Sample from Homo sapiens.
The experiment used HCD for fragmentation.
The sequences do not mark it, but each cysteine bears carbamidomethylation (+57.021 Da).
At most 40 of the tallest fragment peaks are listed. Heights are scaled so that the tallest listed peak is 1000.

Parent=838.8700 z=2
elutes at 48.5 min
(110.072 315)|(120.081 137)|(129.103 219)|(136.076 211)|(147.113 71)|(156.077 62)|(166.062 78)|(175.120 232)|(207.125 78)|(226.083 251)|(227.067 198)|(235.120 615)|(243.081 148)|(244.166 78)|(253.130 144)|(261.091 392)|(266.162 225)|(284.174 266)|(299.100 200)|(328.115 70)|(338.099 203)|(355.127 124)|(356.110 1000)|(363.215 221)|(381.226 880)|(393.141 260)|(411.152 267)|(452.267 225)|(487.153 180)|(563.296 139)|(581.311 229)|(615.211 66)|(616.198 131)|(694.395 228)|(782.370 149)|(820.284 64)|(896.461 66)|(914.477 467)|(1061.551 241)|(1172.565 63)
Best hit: [-17.0265]-QDEMEFGYIEAPHK (secure, 99%)
Mass error: +3.9 ppm
Intensity explained: 79%
Backbone bonds with an ion: 12 of 13
Protein match: Protein-arginine deiminase type-1 (PADI1, Q9ULC6)
Precursor neutral mass: 1675.725 Da
What each peak is: immonium H = 110.072, immonium F = 120.081, y1-H2O = 129.103, immonium Y = 136.076, y1 = 147.113, internal-PH-CO = 207.125, b2 = 227.067, internal-PH = 235.120, internal-EM-H2O = 243.081, internal-EM = 261.091, y2-H2O = 266.162, y2 = 284.174, a3 = 328.115, b3-H2O = 338.099, b3 = 356.110, y3-H2O = 363.215, y3 = 381.226, y4 = 452.267, b4 = 487.153, y5-H2O = 563.296, y5 = 581.311, b5 = 616.198, y6 = 694.395, b7 = 820.284, y8-H2O = 896.461, y8 = 914.477, y9 = 1061.551, y10-H2O = 1172.565